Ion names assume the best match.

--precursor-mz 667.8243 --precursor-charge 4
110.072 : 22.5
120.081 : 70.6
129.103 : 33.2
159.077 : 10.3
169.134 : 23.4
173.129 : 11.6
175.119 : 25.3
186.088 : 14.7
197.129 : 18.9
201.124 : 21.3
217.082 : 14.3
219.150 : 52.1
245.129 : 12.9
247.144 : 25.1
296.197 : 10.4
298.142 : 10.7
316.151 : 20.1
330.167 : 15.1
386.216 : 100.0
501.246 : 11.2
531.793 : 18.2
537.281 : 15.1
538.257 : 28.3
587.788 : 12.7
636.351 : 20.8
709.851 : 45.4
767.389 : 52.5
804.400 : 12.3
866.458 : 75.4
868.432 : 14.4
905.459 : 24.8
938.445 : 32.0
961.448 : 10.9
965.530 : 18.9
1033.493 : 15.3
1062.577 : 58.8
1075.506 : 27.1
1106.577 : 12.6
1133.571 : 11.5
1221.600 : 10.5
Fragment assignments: 175.119 = y1 +R, 386.216 = y3 +PN, 501.246 = y4 +D, 938.445 = y9, 1075.506 = y10 +H, 538.257 = y10^2, 587.788 = y11^2 +V, 709.851 = y13^2 +PF, 247.144 = b2 +VF, 219.150 = a2, 186.088 = int. GQ, 217.082 = int. TD, 245.129 = int. PF, 330.167 = int. TDL, 110.072 = imm(H), 120.081 = imm(F)
Putative peptide: VFTDLATGQESTPFVHGSGHVDPNR - probable, 90%
Modified residues: none; Formula: C116H174N34O39; Explained intensity: 49%; Bonds covered: 8 of 24; Measured neutral mass: 2667.268 Da; Residues whose order the peaks leave open: V1-F2, T3-T12, P13-F14, G17-V21, P23-N24
Looks chimeric with: ASNPVVMVQAYR/2 at m/z 667.85, with 159.077 = b2, 537.281 = y4, 636.351 = y5, 767.389 = y6, 866.458 = y7, 965.530 = y8, 1062.577 = y9

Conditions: The peptides result from digestion with trypsin. Precursor fragmentation: HCD.